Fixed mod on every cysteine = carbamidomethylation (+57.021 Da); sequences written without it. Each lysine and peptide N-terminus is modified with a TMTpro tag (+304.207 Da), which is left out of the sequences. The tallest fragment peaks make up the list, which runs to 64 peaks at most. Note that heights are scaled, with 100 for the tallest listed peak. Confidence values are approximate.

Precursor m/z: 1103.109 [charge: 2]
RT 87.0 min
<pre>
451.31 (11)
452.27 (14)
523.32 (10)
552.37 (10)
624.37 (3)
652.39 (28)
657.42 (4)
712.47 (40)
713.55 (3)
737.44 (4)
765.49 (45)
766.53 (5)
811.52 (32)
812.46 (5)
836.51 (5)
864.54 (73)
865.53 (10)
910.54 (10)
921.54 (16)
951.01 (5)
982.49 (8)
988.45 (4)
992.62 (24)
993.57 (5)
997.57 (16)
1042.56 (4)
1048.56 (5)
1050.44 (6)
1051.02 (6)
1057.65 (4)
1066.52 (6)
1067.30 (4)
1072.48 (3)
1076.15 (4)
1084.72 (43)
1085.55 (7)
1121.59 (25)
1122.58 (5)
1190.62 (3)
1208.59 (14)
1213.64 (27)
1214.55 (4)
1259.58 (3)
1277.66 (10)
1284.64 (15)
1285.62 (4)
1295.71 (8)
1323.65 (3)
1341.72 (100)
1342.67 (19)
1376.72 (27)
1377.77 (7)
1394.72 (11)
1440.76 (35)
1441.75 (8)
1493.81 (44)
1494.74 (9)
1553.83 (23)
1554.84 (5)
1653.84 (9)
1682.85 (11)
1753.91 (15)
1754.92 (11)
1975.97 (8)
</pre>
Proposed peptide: FAELVGAESSVVCTK
Match probability: 0.99
Calculated monoisotopic mass: 2204.2008 Da
Share of listed intensity explained: 92%
Protein: Probable subtilase-type protease inhibitor (sti, A0A291Q0S2)
Location: 90-104
Precursor neutral mass: 2204.203 Da
Annotation: 451.31 -> y1; 552.37 -> y2; 712.47 -> y3; 811.52 -> y4; 910.54 -> y5; 997.57 -> y6; 1084.72 -> y7; 1213.64 -> y8; 1284.64 -> y9; 1341.72 -> y10; 1440.76 -> y11; 1553.83 -> y12; 1682.85 -> y13; 1753.91 -> y14; 452.27 -> b1; 523.32 -> b2; 652.39 -> b3; 765.49 -> b4; 864.54 -> b5; 921.54 -> b6; 992.62 -> b7; 1121.59 -> b8; 1208.59 -> b9; 1295.71 -> b10; 1394.72 -> b11; 1493.81 -> b12; 1653.84 -> b13; 1754.92 -> b14; 1066.52 -> y7-H2O; 1323.65 -> y10-H2O; 1190.62 -> b9-H2O; 1277.66 -> b10-H2O; 1376.72 -> b11-H2O; 624.37 -> a3; 737.44 -> a4; 836.51 -> a5; 713.55 -> y3 iso1; 766.53 -> b4 iso1; 812.46 -> y4 iso1; 865.53 -> b5 iso1; 993.57 -> b7 iso1; 1085.55 -> y7 iso1; 1122.58 -> b8 iso1; 1214.55 -> y8 iso1; 1285.62 -> y9 iso1; 1342.67 -> y10 iso1; 1441.75 -> y11 iso1; 1494.74 -> b12 iso1; 1554.84 -> y12 iso1

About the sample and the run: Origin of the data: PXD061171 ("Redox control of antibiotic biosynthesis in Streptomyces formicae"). Sampled organism(s): Streptomyces formicae. Digested with trypsin. The fragmentation method was CID, and the measurements were made on Orbitrap Eclipse. Expect fragment mass errors of up to 0.5 m/z.